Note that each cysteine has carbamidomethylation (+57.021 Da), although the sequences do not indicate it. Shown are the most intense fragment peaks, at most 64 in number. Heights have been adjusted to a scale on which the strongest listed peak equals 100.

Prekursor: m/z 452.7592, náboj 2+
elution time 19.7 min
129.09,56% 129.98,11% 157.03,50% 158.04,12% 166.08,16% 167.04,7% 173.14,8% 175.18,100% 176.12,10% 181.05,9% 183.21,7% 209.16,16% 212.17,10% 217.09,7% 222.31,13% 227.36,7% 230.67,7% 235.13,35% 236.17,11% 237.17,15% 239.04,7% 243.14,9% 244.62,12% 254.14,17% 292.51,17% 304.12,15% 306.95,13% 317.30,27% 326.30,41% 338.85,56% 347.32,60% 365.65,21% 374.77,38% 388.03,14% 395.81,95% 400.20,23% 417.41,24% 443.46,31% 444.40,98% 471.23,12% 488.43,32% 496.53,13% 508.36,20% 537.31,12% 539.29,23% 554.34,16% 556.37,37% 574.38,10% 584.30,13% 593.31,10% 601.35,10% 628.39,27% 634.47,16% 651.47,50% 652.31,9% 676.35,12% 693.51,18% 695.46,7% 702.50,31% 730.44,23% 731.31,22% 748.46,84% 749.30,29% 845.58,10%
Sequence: RPPHLER
Estimated probability: 0.99
Could also be: none in contention
Modifications: none | Formula: C39H65N15O10 | Theoretical neutral mass: 903.5039 Da | Backbone bonds with an ion: 6 of 6 | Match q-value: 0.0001 | Organism: Mycolicibacterium smegmatis | Measured neutral mass: 903.504 Da
What each peak is:
129.09,56% [a1+] 129.98,11% [?] 157.03,50% [?] 158.04,12% [?] 166.08,16% [?] 167.04,7% [?] 173.14,8% [?] 175.18,100% [y1+] 176.12,10% [?] 181.05,9% [?] 183.21,7% [?] 209.16,16% [?] 212.17,10% [?] 217.09,7% [?] 222.31,13% [?] 227.36,7% [?] 230.67,7% [?] 235.13,35% [?] 236.17,11% [?] 237.17,15% [b2-NH3+] 239.04,7% [?] 243.14,9% [?] 244.62,12% [?] 254.14,17% [b2+] 292.51,17% [?] 304.12,15% [y2+] 306.95,13% [?] 317.30,27% [?] 326.30,41% [y5++] 338.85,56% [?] 347.32,60% [?] 365.65,21% [?] 374.77,38% [y6++] 388.03,14% [?] 395.81,95% [?] 400.20,23% [?] 417.41,24% [y3+] 443.46,31% [?] 444.40,98% [?] 471.23,12% [b4-NH3+] 488.43,32% [b4+] 496.53,13% [?] 508.36,20% [?] 537.31,12% [y4-NH3+] 539.29,23% [?] 554.34,16% [y4+] 556.37,37% [?] 574.38,10% [?] 584.30,13% [?] 593.31,10% [?] 601.35,10% [b5+] 628.39,27% [?] 634.47,16% [?] 651.47,50% [y5+] 652.31,9% [y5+ isotope] 676.35,12% [?] 693.51,18% [?] 695.46,7% [?] 702.50,31% [?] 730.44,23% [b6+] 731.31,22% [?] 748.46,84% [y6+] 749.30,29% [y6+ isotope] 845.58,10% [?]

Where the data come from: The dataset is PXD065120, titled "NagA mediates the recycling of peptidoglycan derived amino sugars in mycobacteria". This one is from Mycolicibacterium smegmatis. Conditions of this sample: material: whole cells; medium: Middlebrook 7H9; time: mid-exponential phase (OD600 0.8); genotype: wild type. Protein digestion was performed with trypsin. MS instrument: Orbitrap Fusion. Fragment tolerance: 0.5 m/z.